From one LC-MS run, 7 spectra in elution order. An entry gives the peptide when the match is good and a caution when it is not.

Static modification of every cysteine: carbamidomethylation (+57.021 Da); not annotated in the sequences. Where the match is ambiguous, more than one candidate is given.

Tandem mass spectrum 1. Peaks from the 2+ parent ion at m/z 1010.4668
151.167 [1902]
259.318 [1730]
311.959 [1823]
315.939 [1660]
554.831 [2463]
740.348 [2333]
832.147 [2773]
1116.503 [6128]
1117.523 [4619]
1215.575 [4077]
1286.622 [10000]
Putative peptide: QSGCTTVAVSCNPDSPIAR
Conf.: uncertain, 60%
Other candidates: none in contention
Annotated peaks:
y10: 1116.503
y11: 1215.575
y12: 1286.622

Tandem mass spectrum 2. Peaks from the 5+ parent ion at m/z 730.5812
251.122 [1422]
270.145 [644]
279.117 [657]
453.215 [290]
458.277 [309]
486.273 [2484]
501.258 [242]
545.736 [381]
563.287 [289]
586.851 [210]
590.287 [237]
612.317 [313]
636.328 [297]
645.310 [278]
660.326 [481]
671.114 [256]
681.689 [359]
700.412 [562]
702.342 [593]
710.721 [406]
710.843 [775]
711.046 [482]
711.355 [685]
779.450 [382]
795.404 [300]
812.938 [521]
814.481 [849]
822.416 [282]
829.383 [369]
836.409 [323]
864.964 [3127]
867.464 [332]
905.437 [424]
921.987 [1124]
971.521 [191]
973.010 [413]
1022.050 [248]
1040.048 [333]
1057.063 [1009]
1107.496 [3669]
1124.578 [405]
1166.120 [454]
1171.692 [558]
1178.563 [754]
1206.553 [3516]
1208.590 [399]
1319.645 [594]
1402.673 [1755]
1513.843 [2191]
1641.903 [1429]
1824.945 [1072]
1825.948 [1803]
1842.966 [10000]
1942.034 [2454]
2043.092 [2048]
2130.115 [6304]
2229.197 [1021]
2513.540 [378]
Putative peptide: MFEQRVNSDVLTVSTVNSQDQVTQKPLRDSVK
Conf.: probable, 90%
Other candidates: none in contention
Theoretical neutral mass: 3647.8577 Da
Annotated peaks:
a2: 251.122
b2: 279.117
b7++: 453.215
b9-NH3++: 545.736
b11++: 660.326
y18+++: 681.689
y6-NH3: 700.412
b12-NH3++: 702.342
y19+++: 710.721
b12++: 710.843
y14-NH3++: 812.938
y7: 814.481
y15++: 864.964
b7: 905.437
y16++: 921.987
y17++: 971.521
y18++: 1022.050
y19-NH3++: 1057.063
b9: 1107.496
y10: 1171.692
a10: 1178.563
b10: 1206.553
b11: 1319.645
b12-H2O: 1402.673
y13: 1513.843
y14: 1641.903
y16-H2O: 1824.945
y16-NH3: 1825.948
y16: 1842.966
y17: 1942.034
y18: 2043.092
y19: 2130.115
y20: 2229.197

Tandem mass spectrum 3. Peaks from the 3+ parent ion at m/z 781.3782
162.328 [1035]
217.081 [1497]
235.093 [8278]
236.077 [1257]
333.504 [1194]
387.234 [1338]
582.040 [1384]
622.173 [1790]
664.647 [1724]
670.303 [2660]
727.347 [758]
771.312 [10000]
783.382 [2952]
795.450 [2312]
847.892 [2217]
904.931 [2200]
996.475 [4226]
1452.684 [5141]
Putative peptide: SGM(+15.99)HQDVPKEDVIIENVTVSE
Conf.: probable, 90%
Other candidates: none in contention
Theoretical neutral mass: 2341.1108 Da
Annotated peaks:
y2-H2O: 217.081
y2: 235.093
b12++: 670.303
b7: 771.312
b14++: 783.382
b16++: 904.931
b13: 1452.684

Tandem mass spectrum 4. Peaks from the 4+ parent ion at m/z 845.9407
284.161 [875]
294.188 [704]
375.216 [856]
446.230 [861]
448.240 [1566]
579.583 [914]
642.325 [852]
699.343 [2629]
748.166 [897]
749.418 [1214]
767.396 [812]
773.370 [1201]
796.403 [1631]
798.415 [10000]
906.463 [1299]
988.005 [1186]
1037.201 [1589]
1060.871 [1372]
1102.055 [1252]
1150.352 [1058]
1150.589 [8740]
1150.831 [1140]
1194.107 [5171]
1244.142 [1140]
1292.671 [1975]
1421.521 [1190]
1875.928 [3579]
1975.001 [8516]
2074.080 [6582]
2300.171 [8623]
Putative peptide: YLHDLGVPVSPEVVVARGEQEGWNPEFTKK
Conf.: probable, 90%
Other candidates: none in contention
Theoretical neutral mass: 3379.7201 Da
Annotated peaks:
internal PVS: 284.161
y6++: 375.216
b8++: 448.240
b5: 642.325
b6: 699.343
y6: 749.418
y20+++: 767.396
y21+++: 796.403
b7: 798.415
y17++: 988.005
y19++: 1102.055
y20++: 1150.589
y21++: 1194.107
y16: 1875.928
y17: 1975.001
y18: 2074.080
y20: 2300.171

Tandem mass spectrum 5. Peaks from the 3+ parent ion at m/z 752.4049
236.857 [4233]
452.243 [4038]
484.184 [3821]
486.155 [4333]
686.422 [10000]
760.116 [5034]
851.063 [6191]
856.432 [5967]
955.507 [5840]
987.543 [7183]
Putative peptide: LGVDPLTCVALEDSVNGLIAAK
Conf.: uncertain, 60%
Other candidates: none in contention
Annotated peaks:
y7: 686.422
b8: 856.432
b9: 955.507
y10: 987.543

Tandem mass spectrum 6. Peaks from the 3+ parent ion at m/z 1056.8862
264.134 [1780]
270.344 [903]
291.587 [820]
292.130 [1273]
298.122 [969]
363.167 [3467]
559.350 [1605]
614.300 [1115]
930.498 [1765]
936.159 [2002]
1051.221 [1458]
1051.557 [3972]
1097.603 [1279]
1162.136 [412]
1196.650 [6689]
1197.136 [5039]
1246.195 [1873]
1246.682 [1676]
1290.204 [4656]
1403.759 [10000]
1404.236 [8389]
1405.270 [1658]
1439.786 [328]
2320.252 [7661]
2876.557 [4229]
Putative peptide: QYAPMSVAQQSLVLFAAERGYLADVELAK
Conf.: uncertain, 60%
Other candidates: none in contention
Annotated peaks:
a2: 264.134
b2: 292.130
b3: 363.167
y5: 559.350
internal PMSVAQ: 614.300
precursor-NH3+++: 1051.221
precursor-NH3+++ isotope: 1051.557
y22++: 1196.650
y23++: 1246.195
y26++: 1403.759

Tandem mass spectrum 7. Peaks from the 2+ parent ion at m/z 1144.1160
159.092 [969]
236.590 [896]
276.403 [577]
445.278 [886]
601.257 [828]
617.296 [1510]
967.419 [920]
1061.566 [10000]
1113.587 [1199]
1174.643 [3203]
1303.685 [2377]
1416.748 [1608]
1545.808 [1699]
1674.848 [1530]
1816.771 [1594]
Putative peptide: VLWTLEELELPYDQILAGGK
Conf.: probable, 90%
Other candidates: none in contention
Theoretical neutral mass: 2286.2148 Da
Annotated peaks:
Imm-W: 159.092
y5: 445.278
y10: 1061.566
b9: 1113.587
y11: 1174.643
y12: 1303.685
y13: 1416.748
y14: 1545.808
y15: 1674.848

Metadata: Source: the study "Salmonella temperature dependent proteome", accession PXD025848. Sample source (organism): Salmonella enterica subsp. enterica serovar Typhimurium str. 14028S. Late-log cells lysed in 9.3 M urea; DTT reduction, iodoacetamide alkylation, LysC/trypsin digestion; nano-LC on PepMap C18 (50 cm, 180 min gradient) with Q Exactive Plus, data-dependent MS/MS, label-free quantification. The sample: strain: 14028s (NCTC 12023); genotype: wild type; material: whole cell lysate; treatment: growth temperature 20 °C; medium: LB medium. Digest: trypsin.